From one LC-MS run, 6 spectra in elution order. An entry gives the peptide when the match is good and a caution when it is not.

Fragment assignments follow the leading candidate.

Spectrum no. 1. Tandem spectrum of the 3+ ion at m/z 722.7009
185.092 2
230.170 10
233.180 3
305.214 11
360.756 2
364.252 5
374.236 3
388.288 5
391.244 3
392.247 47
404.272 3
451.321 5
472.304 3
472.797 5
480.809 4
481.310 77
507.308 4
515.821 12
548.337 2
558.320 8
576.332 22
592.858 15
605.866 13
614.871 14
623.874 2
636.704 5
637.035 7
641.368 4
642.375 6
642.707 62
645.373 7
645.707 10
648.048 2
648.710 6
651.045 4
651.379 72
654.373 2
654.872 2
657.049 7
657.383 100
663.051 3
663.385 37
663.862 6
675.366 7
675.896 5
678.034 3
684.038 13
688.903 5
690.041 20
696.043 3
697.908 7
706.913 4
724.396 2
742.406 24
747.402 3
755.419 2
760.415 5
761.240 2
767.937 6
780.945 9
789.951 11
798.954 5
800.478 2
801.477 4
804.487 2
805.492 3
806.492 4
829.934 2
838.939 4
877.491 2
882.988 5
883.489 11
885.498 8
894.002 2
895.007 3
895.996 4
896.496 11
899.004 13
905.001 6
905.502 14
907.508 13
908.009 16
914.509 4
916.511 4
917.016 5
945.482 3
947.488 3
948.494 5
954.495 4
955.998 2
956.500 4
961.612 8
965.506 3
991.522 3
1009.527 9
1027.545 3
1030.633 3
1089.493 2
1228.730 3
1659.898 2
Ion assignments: 451.321 -> y1 +K[TMTpro] | 360.756 -> y3(2+) +LR | 404.272 -> y4(2+) +S | 961.612 -> y6 +PG | 481.310 -> y6(2+) | 663.862 -> y9(2+) +PTS[Phospho] | 392.247 -> b1 +[TMTpro]-S | 576.332 -> b3 +PS | 472.304 -> y6-18(2+) | 472.797 -> y6-17(2+) | 1030.633 -> y7-98 | 515.821 -> y7-98(2+) | 1228.730 -> y9-98 | 614.871 -> y9-98(2+) | 838.939 -> y13-98(2+) | 558.320 -> b3-18 | 742.406 -> b5-98 | 364.252 -> a1 | 548.337 -> a3 | 690.041 -> precursor-98(3+) | 305.214 -> cleaved tag
ID: [TMTpro]-SPSPS[Phospho]PTS[Phospho]PGSLRK[TMTpro]
How sure: 90%
Next best: [TMTpro]-SPS[Phospho]PSPTS[Phospho]PGSLRK[TMTpro] - 10%
Too few site-determining ions to place the modification firmly.
Precursor mass error: +1.3 ppm
Protein: Serine/threonine-protein kinase DCLK1 (Dclk1, Q9JLM8)
Organism: Mus musculus

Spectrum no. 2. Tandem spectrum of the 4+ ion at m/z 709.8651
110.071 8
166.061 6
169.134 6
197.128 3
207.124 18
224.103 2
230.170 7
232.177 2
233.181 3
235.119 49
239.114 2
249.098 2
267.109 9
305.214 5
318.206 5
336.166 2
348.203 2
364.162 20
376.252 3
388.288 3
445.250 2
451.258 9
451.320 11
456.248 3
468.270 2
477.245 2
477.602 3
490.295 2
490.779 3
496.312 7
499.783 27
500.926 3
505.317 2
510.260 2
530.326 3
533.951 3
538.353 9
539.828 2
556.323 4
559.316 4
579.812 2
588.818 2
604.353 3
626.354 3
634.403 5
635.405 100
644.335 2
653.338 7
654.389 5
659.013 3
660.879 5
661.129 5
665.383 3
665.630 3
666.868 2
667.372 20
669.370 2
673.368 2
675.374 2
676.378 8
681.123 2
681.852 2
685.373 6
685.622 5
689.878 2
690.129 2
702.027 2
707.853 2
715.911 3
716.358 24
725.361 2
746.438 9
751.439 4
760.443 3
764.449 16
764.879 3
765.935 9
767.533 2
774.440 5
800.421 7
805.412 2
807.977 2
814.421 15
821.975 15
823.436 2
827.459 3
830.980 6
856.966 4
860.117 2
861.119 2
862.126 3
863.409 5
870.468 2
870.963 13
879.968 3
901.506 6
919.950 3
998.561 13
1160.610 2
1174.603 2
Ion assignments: 451.320 -> y1 +K[TMTpro] | 538.353 -> y2 +S | 635.405 -> y3 +P | 318.206 -> y3(2+) | 764.449 -> y4 +E | 901.506 -> y5 +H | 451.258 -> y5(2+) | 998.561 -> y6 +P | 499.783 -> y6(2+) | 556.323 -> y7(2+) +L | 654.389 -> y9(2+) +PV | 376.252 -> b1 +[TMTpro]-A | 490.295 -> b2 +N | 588.818 -> b5(2+) +S[Phospho]K[TMTpro]S | 653.338 -> b6(2+) +E | 681.852 -> b7(2+) +G | 863.409 -> b10(2+) +S[Phospho]PV | 919.950 -> b11(2+) +L | 746.438 -> y4-18 | 490.779 -> y6-18(2+) | 559.316 -> b3-98 | 496.312 -> b4-98(2+) | 539.828 -> b5-98(2+) | 579.812 -> b5-18(2+) | 604.353 -> b6-98(2+) | 644.335 -> b6-18(2+) | 716.358 -> b8-98(2+) | 764.879 -> b9-98(2+) | 814.421 -> b10-98(2+) | 870.963 -> b11-98(2+) | 685.373 -> precursor-98(4+) | 169.134 -> int(PV-28) | 197.128 -> int(PV) | 207.124 -> int(PH-28) | 235.119 -> int(PH) | 239.114 -> int(HE-28) | 249.098 -> int(HE-18) | 267.109 -> int(HE) | 348.203 -> int(LPH) | 364.162 -> int(PHE) | 477.245 -> int(LPHE) | 673.368 -> int(PVLPHE) | 110.071 -> imm. H | 305.214 -> cleaved tag | 685.622 -> precursor-98(4+)+i
ID: [TMTpro]-ANS[Phospho]K[TMTpro]SEGS[Phospho]PVLPHEPSK[TMTpro]
How sure: 80%
Next best: [TMTpro]-ANSK[TMTpro]S[Phospho]EGS[Phospho]PVLPHEPSK[TMTpro] - 15%
Too few site-determining ions to place the modification firmly.
Protein: Traf2 and NCK-interacting protein kinase (Tnik, P83510)
Organism: Mus musculus

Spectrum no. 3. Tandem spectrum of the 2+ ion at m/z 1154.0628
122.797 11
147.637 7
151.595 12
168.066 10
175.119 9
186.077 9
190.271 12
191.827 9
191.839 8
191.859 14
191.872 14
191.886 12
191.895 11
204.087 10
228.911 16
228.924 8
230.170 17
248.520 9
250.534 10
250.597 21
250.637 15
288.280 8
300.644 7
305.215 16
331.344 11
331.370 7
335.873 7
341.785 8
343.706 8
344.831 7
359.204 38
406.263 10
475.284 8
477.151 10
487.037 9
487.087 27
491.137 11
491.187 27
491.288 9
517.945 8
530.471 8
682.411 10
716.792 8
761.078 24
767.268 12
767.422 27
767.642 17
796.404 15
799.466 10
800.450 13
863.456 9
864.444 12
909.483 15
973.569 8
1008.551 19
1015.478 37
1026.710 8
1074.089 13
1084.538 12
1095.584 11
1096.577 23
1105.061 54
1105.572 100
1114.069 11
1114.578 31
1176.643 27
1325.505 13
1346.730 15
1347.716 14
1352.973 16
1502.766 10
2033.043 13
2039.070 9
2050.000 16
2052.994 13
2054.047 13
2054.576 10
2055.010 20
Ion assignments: 175.119 -> y1 +R | 359.204 -> y3 +PS | 406.263 -> b1 +[TMTpro]-T | 796.404 -> b5 | 909.483 -> b6 +I | 1008.551 -> b7 +V | 1095.584 -> b8 +S | 1015.478 -> y11-98 | 475.284 -> b2-18 | 1176.643 -> b9-18 | 1105.061 -> precursor-98(2+) | 305.215 -> cleaved tag | 1105.572 -> precursor-98(2+)+i
ID: [TMTpro]-TSSESIVSVPASSTSGS[Phospho]PSR
How sure: 60%
Next best: [TMTpro]-TSSESIVSVPAS[Phospho]STSGSPSR - 10%; [TMTpro]-TSSESIVSVPASS[Phospho]TSGSPSR - 10%; [TMTpro]-TSSESIVSVPASSTS[Phospho]GSPSR - 5%
Too few site-determining ions to place the modification firmly.
Protein: Actin-binding LIM protein 2 (Ablim2, Q8BL65)
Organism: Mus musculus

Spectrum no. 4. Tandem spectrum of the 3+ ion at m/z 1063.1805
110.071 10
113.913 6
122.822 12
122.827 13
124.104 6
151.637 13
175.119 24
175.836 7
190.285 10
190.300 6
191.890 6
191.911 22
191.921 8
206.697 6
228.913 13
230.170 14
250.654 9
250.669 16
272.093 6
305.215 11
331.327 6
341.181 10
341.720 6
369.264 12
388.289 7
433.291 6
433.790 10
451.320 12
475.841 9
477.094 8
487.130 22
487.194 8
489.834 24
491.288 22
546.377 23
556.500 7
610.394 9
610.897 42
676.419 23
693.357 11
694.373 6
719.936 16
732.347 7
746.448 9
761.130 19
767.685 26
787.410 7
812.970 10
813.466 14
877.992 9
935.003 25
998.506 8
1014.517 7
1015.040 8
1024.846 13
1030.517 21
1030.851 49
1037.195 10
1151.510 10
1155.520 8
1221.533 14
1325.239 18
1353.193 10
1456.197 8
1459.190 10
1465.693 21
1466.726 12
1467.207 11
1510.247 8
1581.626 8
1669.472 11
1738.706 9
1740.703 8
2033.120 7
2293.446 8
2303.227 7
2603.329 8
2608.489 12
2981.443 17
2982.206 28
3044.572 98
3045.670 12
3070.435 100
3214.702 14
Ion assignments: 175.119 -> y1 +R | 693.357 -> y5 | 369.264 -> b1(2+) +[TMTpro]-K[TMTpro] | 433.291 -> b2(2+) +Q | 489.834 -> b3(2+) +I | 546.377 -> b4(2+) +I | 610.897 -> b5(2+) +E | 676.419 -> b6(2+) +M | 719.936 -> b7(2+) +S | 812.970 -> b9(2+) +AD | 935.003 -> b11(2+) +ED | 1221.533 -> y11-98 | 1738.706 -> y16-98 | 746.448 -> b8-18(2+) | 1030.517 -> precursor-98(3+) | 305.215 -> cleaved tag | 813.466 -> b9(2+)+i | 1030.851 -> precursor-98(3+)+i
ID: [TMTpro]-K[TMTpro]QIIEMSADEDAS[Phospho]GSEDEEFIR
How sure: 50%
Next best: [TMTpro]-K[TMTpro]QIIEMSADEDASGS[Phospho]EDEEFIR - 45%
Too few site-determining ions to place the modification firmly.
Protein: Protein piccolo (Pclo, Q9QYX7)
Organism: Mus musculus

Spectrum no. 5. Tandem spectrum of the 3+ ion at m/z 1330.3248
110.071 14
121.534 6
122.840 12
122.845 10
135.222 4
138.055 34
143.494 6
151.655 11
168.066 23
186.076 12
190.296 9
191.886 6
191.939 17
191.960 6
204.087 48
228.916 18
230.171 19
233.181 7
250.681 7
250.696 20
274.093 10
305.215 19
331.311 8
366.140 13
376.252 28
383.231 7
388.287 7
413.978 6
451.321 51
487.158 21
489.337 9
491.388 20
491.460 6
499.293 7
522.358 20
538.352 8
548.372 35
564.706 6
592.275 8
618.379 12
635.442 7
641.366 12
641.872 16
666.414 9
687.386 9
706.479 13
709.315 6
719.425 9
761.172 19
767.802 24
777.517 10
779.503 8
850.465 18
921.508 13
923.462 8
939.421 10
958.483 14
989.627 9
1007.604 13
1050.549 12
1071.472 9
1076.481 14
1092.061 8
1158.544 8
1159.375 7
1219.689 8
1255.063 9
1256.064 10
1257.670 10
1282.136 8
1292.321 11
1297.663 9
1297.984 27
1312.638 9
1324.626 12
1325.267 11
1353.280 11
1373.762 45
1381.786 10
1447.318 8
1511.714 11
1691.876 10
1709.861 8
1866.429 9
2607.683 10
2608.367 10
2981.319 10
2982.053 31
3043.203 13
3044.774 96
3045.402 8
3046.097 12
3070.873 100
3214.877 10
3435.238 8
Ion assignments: 451.321 -> y1 +K[TMTpro] | 522.358 -> y2 +A | 635.442 -> y3 +L | 706.479 -> y4 +A | 777.517 -> y5 +A | 1007.604 -> y7 +TE | 1219.689 -> y9 +PD | 1373.762 -> y11 +PG | 687.386 -> y11(2+) | 376.252 -> b1 +[TMTpro]-A | 489.337 -> b2 +L | 618.379 -> b3 +E | 719.425 -> b4 +T | 1511.714 -> b11 | 1709.861 -> b13 +VV | 958.483 -> b15-98(2+) | 1297.663 -> precursor-98(3+) | 110.071 -> imm. H | 305.215 -> cleaved tag
ID: [TMTpro]-ALETM[Oxidation]AEQTTDVVHS[Phospho]PSTDTTPGPDTEAALAK[TMTpro]
How sure: 50%
Next best: [TMTpro]-ALETMAEQTTDVVH[Oxidation]S[Phospho]PSTDTTPGPDTEAALAK[TMTpro] - 40%
Too few site-determining ions to place the modification firmly.
Protein: Microtubule-associated protein 4 (Map4, P27546)
Organism: Mus musculus

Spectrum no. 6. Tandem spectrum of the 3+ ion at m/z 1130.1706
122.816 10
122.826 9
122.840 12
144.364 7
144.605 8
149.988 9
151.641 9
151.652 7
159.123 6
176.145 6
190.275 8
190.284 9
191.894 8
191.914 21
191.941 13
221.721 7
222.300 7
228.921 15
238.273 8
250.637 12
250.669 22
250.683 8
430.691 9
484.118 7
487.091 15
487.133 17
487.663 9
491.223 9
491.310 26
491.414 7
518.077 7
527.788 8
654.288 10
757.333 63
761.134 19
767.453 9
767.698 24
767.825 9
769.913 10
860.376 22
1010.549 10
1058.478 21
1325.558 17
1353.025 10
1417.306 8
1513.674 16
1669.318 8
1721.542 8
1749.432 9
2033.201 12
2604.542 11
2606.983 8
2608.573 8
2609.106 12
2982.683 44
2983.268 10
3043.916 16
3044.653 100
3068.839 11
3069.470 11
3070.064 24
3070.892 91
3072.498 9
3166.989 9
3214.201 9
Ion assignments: 860.376 -> y7 | 430.691 -> y7(2+) | 1058.478 -> y9 +PT | 1513.674 -> y13 | 757.333 -> y13(2+) | 1010.549 -> b6
ID: [TMTpro]-YSLVDQTSGDQS[Phospho]PLPPC[Carbamidomethyl]TPTPPC[Carbamidomethyl]AEMR
How sure: 30%
Next best: [TMTpro]-YSLVDQTS[Phospho]GDQSPLPPC[Carbamidomethyl]TPTPPC[Carbamidomethyl]AEMR - 15%; [TMTpro]-YSLVDQT[Phospho]SGDQSPLPPC[Carbamidomethyl]TPTPPC[Carbamidomethyl]AEMR - 15%
Too few site-determining ions to place the modification firmly.

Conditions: This sample is of Mus musculus origin. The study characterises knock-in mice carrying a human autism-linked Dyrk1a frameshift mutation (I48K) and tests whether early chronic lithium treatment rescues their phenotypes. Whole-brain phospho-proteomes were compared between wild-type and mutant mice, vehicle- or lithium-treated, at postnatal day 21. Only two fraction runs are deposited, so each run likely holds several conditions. Recorded for this sample: material: whole brain; time: postnatal day 21; extract: phosphopeptide immunoaffinity enrichment. The protease used was trypsin. Acquired on Orbitrap Fusion with HCD.